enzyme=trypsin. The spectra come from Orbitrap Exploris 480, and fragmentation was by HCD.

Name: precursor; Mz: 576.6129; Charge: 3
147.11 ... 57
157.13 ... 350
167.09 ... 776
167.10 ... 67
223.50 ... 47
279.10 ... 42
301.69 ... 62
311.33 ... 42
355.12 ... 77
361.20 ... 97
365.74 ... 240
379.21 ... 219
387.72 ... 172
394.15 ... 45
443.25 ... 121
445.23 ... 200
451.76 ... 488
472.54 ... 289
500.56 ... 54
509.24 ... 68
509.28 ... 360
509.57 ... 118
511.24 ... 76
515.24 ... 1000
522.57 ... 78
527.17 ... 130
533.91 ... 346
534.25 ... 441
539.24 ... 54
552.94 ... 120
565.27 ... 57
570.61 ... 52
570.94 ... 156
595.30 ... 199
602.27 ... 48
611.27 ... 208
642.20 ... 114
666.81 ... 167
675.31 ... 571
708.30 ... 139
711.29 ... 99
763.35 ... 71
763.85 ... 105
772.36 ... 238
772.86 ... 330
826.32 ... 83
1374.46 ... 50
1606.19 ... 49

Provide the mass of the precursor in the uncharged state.
A neutral mass of 1726.817 Da follows from (m/z − 1.00728) × 3.

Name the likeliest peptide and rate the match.
* AIH(+57.02)C(+57.02)GDDGDRGRITK, probability 85%

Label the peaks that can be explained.
515.24 y13+++
675.31 y12++
451.76 y8++
509.28 y9++
157.13 a2
772.86 y13++ isotope
365.74 y6++
772.36 y13++
379.21 b3
595.30 y11++
666.81 y12-NH3++
570.94 precursor-NH3+++
527.17 int H(+57.02)C(+57.02)GD
443.25 y8-NH3++
552.94 y14+++
763.85 y13-NH3++
711.29 b6
361.20 b3-H2O
826.32 b7
355.12 int H(+57.02)C(+57.02)
511.24 a4
763.35 y13-H2O++
147.11 y1
539.24 b4
570.61 precursor-H2O+++